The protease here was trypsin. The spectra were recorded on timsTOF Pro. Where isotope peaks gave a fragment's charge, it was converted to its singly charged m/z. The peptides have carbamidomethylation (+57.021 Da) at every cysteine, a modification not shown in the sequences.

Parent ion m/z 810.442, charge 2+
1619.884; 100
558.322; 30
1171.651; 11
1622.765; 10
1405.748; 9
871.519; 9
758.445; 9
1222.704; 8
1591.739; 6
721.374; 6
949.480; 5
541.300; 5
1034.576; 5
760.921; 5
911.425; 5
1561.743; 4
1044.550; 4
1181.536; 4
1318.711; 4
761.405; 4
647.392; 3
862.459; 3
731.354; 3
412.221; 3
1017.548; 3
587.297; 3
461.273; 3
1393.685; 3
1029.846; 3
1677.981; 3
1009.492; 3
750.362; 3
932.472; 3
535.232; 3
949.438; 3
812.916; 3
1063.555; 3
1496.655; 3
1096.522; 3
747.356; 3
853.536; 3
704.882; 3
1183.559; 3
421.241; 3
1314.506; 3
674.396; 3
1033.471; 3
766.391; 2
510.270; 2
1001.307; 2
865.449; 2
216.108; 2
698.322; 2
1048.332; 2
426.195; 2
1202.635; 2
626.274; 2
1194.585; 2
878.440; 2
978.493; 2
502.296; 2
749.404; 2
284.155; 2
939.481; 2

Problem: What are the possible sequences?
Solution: TISFHYLSLPSNLK
Estimated probability: 99%

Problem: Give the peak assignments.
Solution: 284.155 -> b3-H2O+, 412.221 -> int. LPSN, 461.273 -> y4+, 535.232 -> int. SFHY, 541.300 -> y5-NH3+, 558.322 -> y5+, 731.354 -> b6-H2O+, 758.445 -> y7+, 862.459 -> b7+, 871.519 -> y8+, 949.480 -> b8+, 1017.548 -> y9-NH3+, 1034.576 -> y9+, 1044.550 -> b9-H2O+, 1171.651 -> y10+, 1318.711 -> y11+, 1405.748 -> y12+, 1619.884 -> precursor+

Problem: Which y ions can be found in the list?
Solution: y4, y5, y7, y8, y9, y10, y11 and y12.

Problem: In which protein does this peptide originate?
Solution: Fibulin-7 (FBLN7, Q53RD9), residues 336 to 349.

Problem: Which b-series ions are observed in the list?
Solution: b7 and b8.

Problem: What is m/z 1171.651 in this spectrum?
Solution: The peak at m/z 1171.651 is y10+: the last 10 residues (HYLSLPSNLK), charge 1+.